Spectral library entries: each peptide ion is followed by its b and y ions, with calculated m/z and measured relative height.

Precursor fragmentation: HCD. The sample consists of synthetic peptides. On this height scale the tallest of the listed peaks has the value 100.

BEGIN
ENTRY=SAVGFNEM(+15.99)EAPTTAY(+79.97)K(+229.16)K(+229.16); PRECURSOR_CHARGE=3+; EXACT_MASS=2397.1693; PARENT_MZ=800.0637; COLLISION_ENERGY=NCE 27
159.076 5 <b2>; 258.145 5 <b3>; 315.166 7 <b4>; 367.270 1 <y2^2>; 376.276 4 <y1>; 462.235 6 <b5>; 488.785 4 <y3^2>; 524.304 5 <y4^2>; 574.828 5 <y5^2>; 576.278 2 <b6>;
625.352 4 <y6^2>; 673.878 100 <y7^2>; 705.320 4 <b7>; 709.396 40 <y8^2>; 773.918 18 <y9^2>; 847.435 32 <y10^2>; 911.957 16 <y11^2>; 968.978 32 <y12^2>; 981.398 2 <b9>; 1042.512 7 <y13^2>;
1052.435 5 <b10>; 1071.023 17 <y14^2>; 1120.557 2 <y15^2>; 1346.749 2 <y7>
END

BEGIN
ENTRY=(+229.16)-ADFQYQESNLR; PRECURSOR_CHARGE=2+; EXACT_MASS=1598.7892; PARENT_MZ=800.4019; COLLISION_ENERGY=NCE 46
175.119 47 <y1>; 288.203 9 <y2>; 301.207 21 <b1>; 402.246 3 <y3>; 416.234 100 <b2>; 455.225 2 <y7^2>; 489.278 15 <y4>; 563.303 37 <b3>; 618.321 2 <y5>; 691.361 51 <b4>;
746.379 3 <y6>; 854.425 8 <b5>; 909.442 3 <y7>; 982.483 4 <b6>; 1037.501 1 <y8>; 1184.569 5 <y9>
END

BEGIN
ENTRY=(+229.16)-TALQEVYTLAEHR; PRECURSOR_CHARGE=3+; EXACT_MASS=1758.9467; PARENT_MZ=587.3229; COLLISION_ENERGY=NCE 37
175.119 23 <y1>; 256.632 2 <y4^2>; 312.178 35 <y2>; 313.174 9 <y5^2>; 331.218 6 <b1>; 363.698 2 <y6^2>; 402.255 40 <b2>; 441.220 10 <y3>; 445.230 2 <y7^2>; 512.258 38 <y4>;
515.339 70 <b3>; 625.342 32 <y5>; 643.398 53 <b4>; 726.389 51 <y6>; 772.440 100 <b5>; 871.509 29 <b6>; 889.453 54 <y7>; 988.521 9 <y8>; 1034.572 3 <b7>; 1117.564 7 <y9>;
1135.620 1 <b8>
END

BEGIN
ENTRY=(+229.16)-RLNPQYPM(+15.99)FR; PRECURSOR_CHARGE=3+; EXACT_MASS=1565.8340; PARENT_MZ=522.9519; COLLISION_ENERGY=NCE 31
175.119 22 <y1>; 193.639 3 <b1^2>; 283.641 4 <y4^2>; 307.203 12 <b3^2>; 322.187 6 <y2>; 355.729 12 <b4^2>; 419.758 42 <b5^2>; 469.223 3 <y3>; 477.729 6 <y7^2>; 499.355 3 <b2>;
501.290 100 <b6^2>; 549.817 13 <b7^2>; 566.276 27 <y4>; 613.398 9 <b3>; 623.334 18 <b8^2>; 696.868 4 <b9^2>; 729.339 18 <y5>; 838.510 10 <b5>; 857.397 3 <y6>; 954.450 4 <y7>;
1001.573 9 <b6>
END

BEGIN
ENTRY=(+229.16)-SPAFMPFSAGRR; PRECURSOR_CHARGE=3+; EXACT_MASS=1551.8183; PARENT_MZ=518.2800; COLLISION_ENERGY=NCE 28
175.119 28 <y1>; 230.143 2 <y4^2>; 273.659 7 <y5^2>; 317.202 18 <b1>; 347.193 3 <y6^2>; 388.242 9 <y3>; 395.720 100 <y7^2>; 459.279 8 <y4>; 461.240 13 <y8^2>; 485.292 32 <b3>;
546.311 20 <y5>; 618.819 30 <y11^2>; 632.361 95 <b4>; 689.861 21 <b11^2>; 693.379 10 <y6>; 763.401 53 <b5>; 790.432 29 <y7>
END

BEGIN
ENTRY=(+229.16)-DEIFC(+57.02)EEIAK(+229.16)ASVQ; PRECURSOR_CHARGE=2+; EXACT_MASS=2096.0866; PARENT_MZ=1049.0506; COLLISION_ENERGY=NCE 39
147.076 2 <y1>; 345.197 58 <b1>; 474.240 100 <b2>; 587.324 43 <b3>; 734.392 21 <b4>; 761.472 8 <y5>; 832.509 9 <y6>; 847.447 16 <b10^2>; 882.966 7 <b11^2>; 894.423 9 <b5>;
926.482 8 <b12^2>; 945.593 4 <y7>; 976.016 1 <b13^2>; 1023.465 18 <b6>; 1074.636 3 <y8>; 1152.508 29 <b7>; 1265.592 11 <b8>; 1336.629 8 <b9>; 1363.709 2 <y10>; 1510.777 2 <y11>
END

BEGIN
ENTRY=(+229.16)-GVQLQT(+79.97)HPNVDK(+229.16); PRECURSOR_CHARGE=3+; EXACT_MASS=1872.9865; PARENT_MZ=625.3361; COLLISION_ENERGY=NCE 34
287.192 3 <b1>; 376.276 55 <y1>; 386.260 9 <b2>; 401.237 52 <y5^2>; 469.766 9 <y6^2>; 491.303 34 <y2>; 514.319 27 <b3>; 590.371 31 <y3>; 627.403 27 <b4>; 692.353 3 <b10^2>;
704.414 27 <y4>; 755.461 32 <b5>; 801.467 100 <y5>
END